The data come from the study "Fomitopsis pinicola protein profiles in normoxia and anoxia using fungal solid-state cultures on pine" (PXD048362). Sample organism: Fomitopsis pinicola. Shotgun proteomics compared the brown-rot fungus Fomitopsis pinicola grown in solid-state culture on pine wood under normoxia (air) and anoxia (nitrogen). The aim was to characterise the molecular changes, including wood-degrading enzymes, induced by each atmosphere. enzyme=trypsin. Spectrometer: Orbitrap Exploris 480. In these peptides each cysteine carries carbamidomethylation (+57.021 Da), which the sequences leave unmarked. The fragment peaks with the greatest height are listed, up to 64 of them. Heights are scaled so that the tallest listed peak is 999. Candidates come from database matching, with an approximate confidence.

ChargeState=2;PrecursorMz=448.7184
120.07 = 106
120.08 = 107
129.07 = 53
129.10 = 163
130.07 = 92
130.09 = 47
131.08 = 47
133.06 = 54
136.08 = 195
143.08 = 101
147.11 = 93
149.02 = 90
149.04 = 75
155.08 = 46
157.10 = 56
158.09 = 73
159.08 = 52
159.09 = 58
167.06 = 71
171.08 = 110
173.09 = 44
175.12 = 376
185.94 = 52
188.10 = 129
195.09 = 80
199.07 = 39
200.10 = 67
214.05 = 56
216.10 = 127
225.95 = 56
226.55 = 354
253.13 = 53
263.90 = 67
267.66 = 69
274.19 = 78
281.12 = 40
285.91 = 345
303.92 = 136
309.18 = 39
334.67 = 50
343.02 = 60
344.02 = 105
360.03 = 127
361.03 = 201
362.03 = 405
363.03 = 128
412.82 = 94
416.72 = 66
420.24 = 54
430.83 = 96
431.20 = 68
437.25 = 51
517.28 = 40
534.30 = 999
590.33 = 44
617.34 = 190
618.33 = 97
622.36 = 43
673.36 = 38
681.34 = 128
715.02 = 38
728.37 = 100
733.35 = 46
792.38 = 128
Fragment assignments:
mz,ion
175.12,y(1) +R
274.19,y(2) +V
437.25,y(3) +Y
534.30,y(4) +P
267.66,y(4)^2+
681.34,y(5) +M(ox)
216.10,b(2) +NT
158.09,y(1)-NH3
517.28,y(4)-NH3
617.34,y(5)-CH4SO
199.07,b(2)-NH3
188.10,a(2)
416.72,parent-CH4SO^2+
136.08,imm(Y)
Leading candidate: NTM(ox)PYVR (99%)
Modified residues: oxidation on M3
Calculated monoisotopic mass: 895.4222 Da
Mass error: +0.1 ppm
Bond coverage: 5 of 6
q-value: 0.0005
Residues the ladder does not order: N1-T2